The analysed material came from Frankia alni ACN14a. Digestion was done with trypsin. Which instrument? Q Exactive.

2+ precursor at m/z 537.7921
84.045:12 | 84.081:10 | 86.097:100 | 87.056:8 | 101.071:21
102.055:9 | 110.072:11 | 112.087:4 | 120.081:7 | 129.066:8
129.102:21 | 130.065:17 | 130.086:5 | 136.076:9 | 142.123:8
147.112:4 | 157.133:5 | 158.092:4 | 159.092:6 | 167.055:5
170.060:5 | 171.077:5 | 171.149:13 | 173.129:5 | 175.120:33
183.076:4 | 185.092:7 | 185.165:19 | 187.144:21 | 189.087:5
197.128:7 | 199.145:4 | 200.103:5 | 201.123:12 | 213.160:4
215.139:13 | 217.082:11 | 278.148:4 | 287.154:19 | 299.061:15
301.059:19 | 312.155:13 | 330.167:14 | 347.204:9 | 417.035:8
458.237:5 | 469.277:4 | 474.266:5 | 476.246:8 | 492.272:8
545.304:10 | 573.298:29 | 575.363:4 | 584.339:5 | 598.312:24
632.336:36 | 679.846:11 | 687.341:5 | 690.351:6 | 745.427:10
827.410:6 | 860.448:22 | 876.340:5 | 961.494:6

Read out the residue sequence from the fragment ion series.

The precursor sits at m/z 537.7921 with charge 2+, so the neutral mass is 1073.570 Da.

The y ladder begins at 19.018 (water plus a proton) and is read from the C-terminus:
y1 175.120: +156.102 = R
y? 474.266: +299.146 = a gap that may be L/I + W (this step gives no order)
y? 545.304: +71.038 = A
y? 632.336: +87.032 = S
y? 745.427: +113.091 = L/I
y? 860.448: +115.021 = D
y? 961.494: +101.046 = T
From the last y ion to the intact peptide (MH+): 113.08 = L/I

b ladder from the N-terminus, baseline proton = 1.007:
b2 215.139: +214.132 = a gap that may be L/I + T (this step gives no order)
b3 330.167: +115.028 = D

These steps get as far as LTDLSA[gap 299.146]R, leaving the gaps open. L stands for leucine or isoleucine, which have the same mass.

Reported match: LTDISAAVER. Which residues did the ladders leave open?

AVE accounts for the 299.146 gap (calc. 299.148).
Total: 1073.572 Da calculated, 1073.570 Da from the precursor.

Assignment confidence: 0.99
Annotation: 86.097 imm(L/I) | 632.336 y6 | 175.120 y1 | 860.448 y8 | 187.144 a2 | 330.167 b3 | 215.139 b2 | 312.155 b3-H2O | 84.045 imm(E-H2O) | 745.427 y7 | 545.304 y5 | 102.055 imm(E) | 197.128 b2-H2O | 961.494 y9 | 474.266 y4 | 158.092 y1-NH3 | 112.087 imm(R-NH3)